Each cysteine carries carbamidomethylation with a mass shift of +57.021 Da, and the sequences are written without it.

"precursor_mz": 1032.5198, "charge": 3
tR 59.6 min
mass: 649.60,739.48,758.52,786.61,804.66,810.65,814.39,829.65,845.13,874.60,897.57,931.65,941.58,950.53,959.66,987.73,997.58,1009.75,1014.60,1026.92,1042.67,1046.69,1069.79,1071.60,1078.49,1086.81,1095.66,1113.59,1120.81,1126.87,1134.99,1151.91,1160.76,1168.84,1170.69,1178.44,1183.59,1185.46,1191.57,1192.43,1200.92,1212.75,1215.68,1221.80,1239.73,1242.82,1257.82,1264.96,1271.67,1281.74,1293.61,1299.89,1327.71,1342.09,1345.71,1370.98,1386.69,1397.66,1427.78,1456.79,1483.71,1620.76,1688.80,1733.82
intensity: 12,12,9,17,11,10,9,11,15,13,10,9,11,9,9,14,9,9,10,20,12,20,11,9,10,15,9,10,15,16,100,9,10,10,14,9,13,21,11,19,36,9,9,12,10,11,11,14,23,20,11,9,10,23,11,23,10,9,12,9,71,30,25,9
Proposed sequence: QNLGPGFLPPVELIHPDTQTSDVQYSSR, probability 0.99
Mods: none; Calculated mass: 3094.5360 Da; Protein match: UPF0606 protein KIAA1549 homolog isoform X1 (KIAA1549, A0A6J0U817); Location: 1777-1804
Ions assigned:
  739.48 y6
  941.58 y8
  1026.92 precursor-18(3+)
  1042.67 y9
  1086.81 y19(2+)
  1120.81 b11
  1134.99 y20(2+)
  1170.69 y10
  1191.57 y21(2+)
  1271.67 y11
  1370.98 y25(2+)
  1386.69 y12
  1483.71 y13
  1620.76 y14
  1733.82 y15

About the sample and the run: Sample: Pogona vitticeps. Cleaved with trypsin. For these measurements the instrument was Orbitrap Fusion Lumos. Low-resolution MS/MS; allow 0.5 m/z on fragment masses.